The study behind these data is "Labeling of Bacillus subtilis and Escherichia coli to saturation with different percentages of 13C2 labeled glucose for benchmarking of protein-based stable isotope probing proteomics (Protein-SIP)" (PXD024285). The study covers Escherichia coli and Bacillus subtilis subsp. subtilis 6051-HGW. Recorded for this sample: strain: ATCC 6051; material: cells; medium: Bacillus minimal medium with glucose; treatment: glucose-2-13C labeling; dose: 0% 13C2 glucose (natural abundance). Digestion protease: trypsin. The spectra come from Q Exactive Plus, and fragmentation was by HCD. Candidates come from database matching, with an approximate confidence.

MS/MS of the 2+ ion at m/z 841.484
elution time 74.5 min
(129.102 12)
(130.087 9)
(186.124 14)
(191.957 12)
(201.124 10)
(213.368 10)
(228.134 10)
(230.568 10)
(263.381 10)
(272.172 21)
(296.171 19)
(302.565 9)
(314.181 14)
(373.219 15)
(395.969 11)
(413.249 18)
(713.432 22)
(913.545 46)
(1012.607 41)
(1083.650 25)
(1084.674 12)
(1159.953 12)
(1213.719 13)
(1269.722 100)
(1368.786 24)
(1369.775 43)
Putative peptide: GKQVGEAVSILNLTPR
Reliability: confident
Elemental formula: C73H128N22O23
Bond coverage: 9 of 15
Source protein: Large ribosomal subunit protein uL22 (rplV, P42060)
Location: 26-41
Species: Bacillus subtilis
Neutral mass: 1680.953 Da
Order not fixed by the main ion series: G1-K2, G5-E6, S9-I10, L11-L13, P15-R16
Fragment matches: {"186.124": "b2", "201.124": "int SI", "228.134": "int QV", "272.172": "y2", "296.171": "b3-H2O", "314.181": "b3", "373.219": "y3", "413.249": "b4", "713.432": "y6", "913.545": "y8", "1012.607": "y9", "1083.650": "y10", "1269.722": "y12", "1368.786": "y13"}